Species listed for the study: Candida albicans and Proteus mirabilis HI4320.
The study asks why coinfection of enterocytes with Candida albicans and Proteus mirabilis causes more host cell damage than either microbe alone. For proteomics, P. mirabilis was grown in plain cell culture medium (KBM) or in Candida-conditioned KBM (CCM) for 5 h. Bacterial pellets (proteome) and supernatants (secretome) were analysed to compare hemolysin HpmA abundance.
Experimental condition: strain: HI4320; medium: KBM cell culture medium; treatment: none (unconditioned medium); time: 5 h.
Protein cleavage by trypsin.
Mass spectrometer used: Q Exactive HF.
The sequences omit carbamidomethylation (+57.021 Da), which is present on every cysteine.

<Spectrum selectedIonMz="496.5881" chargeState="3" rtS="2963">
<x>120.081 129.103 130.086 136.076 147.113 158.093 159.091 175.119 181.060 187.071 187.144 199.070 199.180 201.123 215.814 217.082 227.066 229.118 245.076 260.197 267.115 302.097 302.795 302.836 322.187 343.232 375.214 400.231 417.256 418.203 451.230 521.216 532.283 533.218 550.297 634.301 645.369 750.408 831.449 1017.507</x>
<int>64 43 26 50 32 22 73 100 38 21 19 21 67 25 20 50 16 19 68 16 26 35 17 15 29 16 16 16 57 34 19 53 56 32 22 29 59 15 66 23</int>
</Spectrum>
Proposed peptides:
- IIDEGEWIDNKR, near certain, 99%
Mods: none
Calculated mass: 1486.7416 Da
Explained intensity: 40%
Bonds covered: 6 of 11
Species: Proteus mirabilis
Fragment matches: y1+ (175.119); imm(W) (159.091); a2+ (199.180); y6+ (831.449); y5+ (645.369); y3+ (417.256); y4+ (532.283); int. DEG (302.097); y8+ (1017.507); y1-NH3+ (158.093); y3-NH3+ (400.231)